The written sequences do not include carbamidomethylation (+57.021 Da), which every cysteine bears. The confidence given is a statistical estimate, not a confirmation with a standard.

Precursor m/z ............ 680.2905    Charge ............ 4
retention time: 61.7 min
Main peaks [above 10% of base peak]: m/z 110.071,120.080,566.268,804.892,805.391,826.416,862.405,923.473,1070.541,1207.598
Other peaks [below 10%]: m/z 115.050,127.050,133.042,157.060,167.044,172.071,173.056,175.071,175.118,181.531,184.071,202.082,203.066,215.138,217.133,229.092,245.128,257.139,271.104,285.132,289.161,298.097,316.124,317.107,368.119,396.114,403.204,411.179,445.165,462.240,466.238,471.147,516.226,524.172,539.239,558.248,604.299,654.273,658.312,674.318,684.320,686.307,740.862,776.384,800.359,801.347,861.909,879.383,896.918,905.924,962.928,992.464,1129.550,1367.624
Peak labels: 110.07 = immonium H, 120.08 = immonium F, 175.12 = y1, 674.32 = y12^2+, 879.38 = y8, 992.46 = y9
Peptide candidates:
* VGDSM[Oxidation]SMGNDFDVFAHIGNDTSETR (long shot, 30%)
* VGDSMSM[Oxidation]GNDFDVFAHIGNDTSETR (long shot, 30%)
* none of these (toss-up, 40%)
These differ only in where the modification sits.
Precursor neutral mass: 2717.133 Da

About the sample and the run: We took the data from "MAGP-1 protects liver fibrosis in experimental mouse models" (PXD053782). Species: Mus musculus. Conditions of this sample: material: liver extracellular matrix scaffold; genotype: wild type (Mfap2+/+ littermate); treatment: carbon tetrachloride (CCl4) injection; time: 8 weeks of CCl4; extract: decellularized insoluble matrix, in-solution digest. The peptides result from digestion with trypsin. The measurements used LTQ Orbitrap Elite as the mass spectrometer and HCD for fragmentation.